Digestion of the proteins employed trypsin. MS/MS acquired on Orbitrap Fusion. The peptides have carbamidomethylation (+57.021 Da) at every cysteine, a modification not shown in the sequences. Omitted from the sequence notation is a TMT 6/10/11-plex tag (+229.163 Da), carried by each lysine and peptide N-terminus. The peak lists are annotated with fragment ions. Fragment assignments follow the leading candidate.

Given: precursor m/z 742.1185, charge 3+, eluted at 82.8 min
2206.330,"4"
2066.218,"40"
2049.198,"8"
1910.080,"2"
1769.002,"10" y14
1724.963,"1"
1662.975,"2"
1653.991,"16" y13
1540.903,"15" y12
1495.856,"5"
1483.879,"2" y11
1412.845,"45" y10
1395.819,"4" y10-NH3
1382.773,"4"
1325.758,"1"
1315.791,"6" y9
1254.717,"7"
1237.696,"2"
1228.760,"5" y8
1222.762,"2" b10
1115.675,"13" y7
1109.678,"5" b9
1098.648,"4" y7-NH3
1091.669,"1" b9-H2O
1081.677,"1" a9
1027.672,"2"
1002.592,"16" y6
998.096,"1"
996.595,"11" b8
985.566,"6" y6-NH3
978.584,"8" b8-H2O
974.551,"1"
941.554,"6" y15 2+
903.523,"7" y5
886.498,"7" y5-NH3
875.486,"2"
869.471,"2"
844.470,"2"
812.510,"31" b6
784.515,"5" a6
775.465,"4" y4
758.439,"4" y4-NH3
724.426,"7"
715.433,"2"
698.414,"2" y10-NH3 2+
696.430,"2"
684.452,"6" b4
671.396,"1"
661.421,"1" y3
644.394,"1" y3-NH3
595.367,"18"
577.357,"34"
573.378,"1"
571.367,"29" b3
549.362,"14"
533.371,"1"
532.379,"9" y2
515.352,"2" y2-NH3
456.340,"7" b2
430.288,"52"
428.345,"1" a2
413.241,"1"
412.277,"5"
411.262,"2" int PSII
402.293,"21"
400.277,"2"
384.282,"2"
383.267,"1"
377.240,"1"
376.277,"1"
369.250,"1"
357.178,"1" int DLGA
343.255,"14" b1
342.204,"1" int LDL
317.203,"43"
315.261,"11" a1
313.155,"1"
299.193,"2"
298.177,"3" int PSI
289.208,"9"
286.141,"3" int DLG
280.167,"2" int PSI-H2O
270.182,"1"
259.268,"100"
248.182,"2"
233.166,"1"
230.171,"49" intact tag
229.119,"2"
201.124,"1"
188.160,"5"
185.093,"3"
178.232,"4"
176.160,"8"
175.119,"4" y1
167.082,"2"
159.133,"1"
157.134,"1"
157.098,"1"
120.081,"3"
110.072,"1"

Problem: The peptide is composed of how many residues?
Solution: A total of 16 residues.

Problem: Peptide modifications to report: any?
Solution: No reportable modification.

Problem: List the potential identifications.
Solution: LLDLGAPSIIVQNEKR
Confidence: 99%